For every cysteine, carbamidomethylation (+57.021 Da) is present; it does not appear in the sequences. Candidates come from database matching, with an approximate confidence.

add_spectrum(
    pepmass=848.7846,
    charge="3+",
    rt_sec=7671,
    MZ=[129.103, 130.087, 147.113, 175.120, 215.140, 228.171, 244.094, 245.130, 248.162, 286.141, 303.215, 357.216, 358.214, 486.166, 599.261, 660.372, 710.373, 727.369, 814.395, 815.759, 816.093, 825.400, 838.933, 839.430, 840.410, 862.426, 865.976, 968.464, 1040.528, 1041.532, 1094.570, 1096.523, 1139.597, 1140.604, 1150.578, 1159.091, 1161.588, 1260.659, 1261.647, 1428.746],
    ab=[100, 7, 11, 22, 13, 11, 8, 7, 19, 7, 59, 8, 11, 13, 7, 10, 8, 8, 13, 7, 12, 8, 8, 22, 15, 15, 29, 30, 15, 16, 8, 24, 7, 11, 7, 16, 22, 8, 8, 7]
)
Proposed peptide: VKEDENVPFLLVGNKSDLEDKR [very likely]
PTMs: none | Calculated monoisotopic mass: 2543.3231 Da | Backbone bonds with an ion: 10 of 21 | Protein: Ras-related protein Ral-A (RALA, P11233) | Residues: 114-135 | Protein's organism: Homo sapiens | Observed mass: 2543.332 Da | Order not shown by the fragments: D4-V7, P8-L11, G13-K15, S16-D17, L18-D20
Peaks accounted for: 303.215 -> y2+ | 865.976 -> y15++ | 175.120 -> y1+ | 1161.588 -> y10+ | 1159.091 -> y20++ | 862.426 -> y7+ | 814.395 -> b7+ | 816.093 -> y21+++ 13C | 358.214 -> internal PFL | 228.171 -> b2+ | 660.372 -> y5+ | 1094.570 -> y19++ | 357.216 -> b3+ | 1260.659 -> y11+ | 1150.578 -> y20-NH3++ | 815.759 -> y21+++
Probable second peptide in the scan: ELANQVSKDFSDITK, charge 2, m/z 847.94; its peaks: 147.113 -> y1+ | 248.162 -> y2+ | 710.373 -> y6+ | 825.400 -> y7+ | 1040.528 -> y9+ | 1139.597 -> y10+

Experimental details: The sample derives from Homo sapiens. Recorded for this sample: material: cell line; strain: IOSE397. The sample was digested using trypsin. The method of fragmentation was HCD.